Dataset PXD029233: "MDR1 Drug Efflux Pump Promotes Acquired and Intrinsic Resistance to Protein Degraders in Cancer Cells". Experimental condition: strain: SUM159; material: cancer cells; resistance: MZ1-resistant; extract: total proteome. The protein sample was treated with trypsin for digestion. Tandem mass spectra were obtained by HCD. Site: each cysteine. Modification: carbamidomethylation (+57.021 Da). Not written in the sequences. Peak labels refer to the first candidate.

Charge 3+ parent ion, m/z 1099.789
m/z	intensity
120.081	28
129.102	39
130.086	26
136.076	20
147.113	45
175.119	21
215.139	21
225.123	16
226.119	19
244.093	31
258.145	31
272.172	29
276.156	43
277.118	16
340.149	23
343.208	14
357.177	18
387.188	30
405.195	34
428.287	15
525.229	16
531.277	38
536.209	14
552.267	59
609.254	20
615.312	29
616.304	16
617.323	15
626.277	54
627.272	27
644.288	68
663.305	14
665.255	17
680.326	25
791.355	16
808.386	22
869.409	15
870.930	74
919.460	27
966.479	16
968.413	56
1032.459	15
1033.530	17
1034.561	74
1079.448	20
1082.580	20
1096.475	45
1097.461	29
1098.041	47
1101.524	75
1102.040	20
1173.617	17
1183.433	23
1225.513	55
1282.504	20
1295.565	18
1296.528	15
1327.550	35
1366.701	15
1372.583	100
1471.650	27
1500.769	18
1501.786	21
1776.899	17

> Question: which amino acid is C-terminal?
K (lysine).

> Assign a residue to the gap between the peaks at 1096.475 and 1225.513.
Gap of 129.038 observed, consistent with residue mass 129.043 for glutamate (E).

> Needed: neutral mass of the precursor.
3296.345 Da, the result of (m/z minus 1.00728) times 3.

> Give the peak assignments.
y1 +K (147.113), y2 +E (276.156), y3 +E (405.195), y4 +F (552.267), y5 +Q (680.326), y6 +Q (808.386), y7 +C (968.413), y8 +Q (1096.475), y9 +E (1225.513), y10 +F (1372.583), y11 +V (1471.650), y20²⁺ (1327.550), b6 (644.288), b8 +PQ (869.409), b9 +Y (1032.459), y1-H2O (129.102), y1-NH3 (130.086), y2-H2O (258.145), y3-H2O (387.188), y5-NH3 (663.305), y6-NH3 (791.355), y8-NH3 (1079.448), b2-H2O (225.123), b3-H2O (340.149), b5-H2O (525.229), b6-H2O (626.277), a2 (215.139), int PQ (226.119), int DQ (244.093), int FE (277.118), int LDQ (357.177), int PQYM(+15.99)E (665.255), Imm-F (120.081), Imm-Y (136.076)

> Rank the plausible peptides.
ELDQGTPQYM(+15.99)ENM(+15.99)EQVFEQCQQFEEK (90%)

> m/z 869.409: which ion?
Identity of m/z 869.409: b8 - the first 8 residues (ELDQGTPQ), charge 1+.

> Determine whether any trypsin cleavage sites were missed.
No site was missed.